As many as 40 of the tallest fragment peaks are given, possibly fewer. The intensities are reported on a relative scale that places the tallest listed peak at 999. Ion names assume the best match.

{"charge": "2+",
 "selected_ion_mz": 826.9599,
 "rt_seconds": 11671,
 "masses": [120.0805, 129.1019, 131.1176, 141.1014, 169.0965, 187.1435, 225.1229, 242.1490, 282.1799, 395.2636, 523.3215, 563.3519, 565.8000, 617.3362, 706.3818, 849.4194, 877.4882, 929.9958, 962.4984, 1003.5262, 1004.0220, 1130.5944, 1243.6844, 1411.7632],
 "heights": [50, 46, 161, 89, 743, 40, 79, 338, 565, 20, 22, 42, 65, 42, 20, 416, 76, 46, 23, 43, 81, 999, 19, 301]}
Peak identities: 129.1019 -> y1-H2O, 141.1014 -> PA-CO internal, 169.0965 -> PA internal, 225.1229 -> b2-NH3, 242.1490 -> b2, 282.1799 -> PAL internal, 395.2636 -> LPAL internal, 523.3215 -> b5, 563.3519 -> PALPAL internal, 565.8000 -> y10++, 706.3818 -> y13++, 849.4194 -> y7, 962.4984 -> y8, 1130.5944 -> y10, 1243.6844 -> y11, 1411.7632 -> y13
Match: LQPALPALPAAWYNK (fairly confident, 90%)
Modifications: none
Calculated mass: 1651.9086 Da
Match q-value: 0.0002
Source protein: Beta-lactamase (ampC, Q88IX3)
Organism: Pseudomonas putida
Measured neutral mass: 1651.905 Da

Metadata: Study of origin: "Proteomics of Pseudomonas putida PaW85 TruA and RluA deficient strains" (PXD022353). Species of origin: Pseudomonas putida KT2440. Conditions of this sample: strain: PaW85 (KT2440 isogenic); material: whole cells; genotype: rluA deletion; medium: M9 glucose + casamino acids; time: mid-log phase. The protease used was trypsin. What were the spectra measured on? LTQ Orbitrap XL.